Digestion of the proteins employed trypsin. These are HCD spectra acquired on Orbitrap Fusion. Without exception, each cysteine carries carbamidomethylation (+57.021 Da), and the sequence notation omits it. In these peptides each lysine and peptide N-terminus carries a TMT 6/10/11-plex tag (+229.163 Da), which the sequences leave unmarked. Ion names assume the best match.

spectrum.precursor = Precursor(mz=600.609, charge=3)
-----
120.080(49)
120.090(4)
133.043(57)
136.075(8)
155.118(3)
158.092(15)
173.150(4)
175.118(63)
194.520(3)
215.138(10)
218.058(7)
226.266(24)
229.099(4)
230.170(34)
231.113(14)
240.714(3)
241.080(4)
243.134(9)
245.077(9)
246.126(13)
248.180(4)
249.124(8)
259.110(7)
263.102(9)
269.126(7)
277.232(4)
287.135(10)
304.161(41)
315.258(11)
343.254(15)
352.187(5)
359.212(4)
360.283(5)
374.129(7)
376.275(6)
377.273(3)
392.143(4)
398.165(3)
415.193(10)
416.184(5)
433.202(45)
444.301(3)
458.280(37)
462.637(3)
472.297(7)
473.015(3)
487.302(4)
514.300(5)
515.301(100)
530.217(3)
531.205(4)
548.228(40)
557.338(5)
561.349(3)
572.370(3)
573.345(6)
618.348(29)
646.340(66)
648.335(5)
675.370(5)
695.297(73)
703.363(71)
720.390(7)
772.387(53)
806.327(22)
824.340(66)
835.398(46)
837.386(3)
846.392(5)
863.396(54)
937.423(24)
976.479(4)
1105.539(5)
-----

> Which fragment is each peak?
120.080,immonium F
133.043,immonium C(cam)
158.092,y1-NH3
175.118,y1
215.138,int. LE-CO
218.058,int. GC
230.170,tag ion
243.134,int. LE
245.077,int. DE
263.102,int. FD
287.135,y2-NH3
304.161,y2
315.258,a1
343.254,b1
392.143,int. EFD
415.193,y3-H2O
433.202,y3
458.280,b2
487.302,a3
515.301,b3
530.217,y4-H2O
531.205,y4-NH3
548.228,y4
618.348,a4
646.340,b4
675.370,a5
695.297,y5
703.363,b5
806.327,y6-H2O
824.340,y6
835.398,a6
863.396,b6
937.423,y7
976.479,b7

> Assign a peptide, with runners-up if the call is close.
LDGMGCLEFDEER
Confidence in the match: near certain
Not ruled out: none

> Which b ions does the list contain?
b1, b2, b3, b4, b5, b6 and b7.

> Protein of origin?
Core-binding factor subunit beta (CBFB, Q13951), residues 119 to 131.